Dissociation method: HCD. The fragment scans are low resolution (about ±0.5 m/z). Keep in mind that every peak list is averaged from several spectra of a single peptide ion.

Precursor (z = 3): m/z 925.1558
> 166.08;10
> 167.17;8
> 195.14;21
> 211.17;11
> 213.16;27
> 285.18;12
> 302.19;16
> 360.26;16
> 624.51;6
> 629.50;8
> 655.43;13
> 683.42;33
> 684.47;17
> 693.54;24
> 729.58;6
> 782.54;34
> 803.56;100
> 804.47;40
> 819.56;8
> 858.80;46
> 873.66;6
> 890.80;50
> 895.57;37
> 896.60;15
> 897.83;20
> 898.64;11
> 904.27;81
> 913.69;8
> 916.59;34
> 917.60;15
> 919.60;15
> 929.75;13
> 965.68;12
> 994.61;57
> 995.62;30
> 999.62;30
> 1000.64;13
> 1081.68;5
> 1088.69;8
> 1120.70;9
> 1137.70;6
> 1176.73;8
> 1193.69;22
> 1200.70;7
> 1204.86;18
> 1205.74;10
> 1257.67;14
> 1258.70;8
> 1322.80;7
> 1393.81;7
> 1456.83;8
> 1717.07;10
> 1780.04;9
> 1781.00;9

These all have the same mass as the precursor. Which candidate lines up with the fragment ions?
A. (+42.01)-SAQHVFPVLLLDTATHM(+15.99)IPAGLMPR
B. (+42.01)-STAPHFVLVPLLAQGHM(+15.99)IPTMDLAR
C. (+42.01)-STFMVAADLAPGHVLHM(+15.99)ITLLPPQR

B, i.e. (+42.01)-STAPHFVLVPLLAQGHM(+15.99)IPTMDLAR.

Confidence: secure
Fragment assignments: 803.56 y7, 994.61 b9, 890.80 y16^2, 804.47 y7+i, 895.57 b8, 782.54 b7, 916.59 y8, 683.42 b6, 995.62 b9+i, 213.16 b2-H2O, 693.54 y12^2, 1204.86 b11, 684.47 b6+i, 302.19 b3, 919.60 precursor-H2O^3, 917.60 y8+i, 896.60 b8+i, 1257.67 y11, 655.43 a6, 929.75 b17^2, 285.18 b3-NH3, 1205.74 b11+i, 1780.04 y16, 1781.00 y16+i, 629.50 y11^2, 1176.73 a11, 1258.70 y11+i, 1456.83 y13, 1200.70 y10, 1322.80 y24^2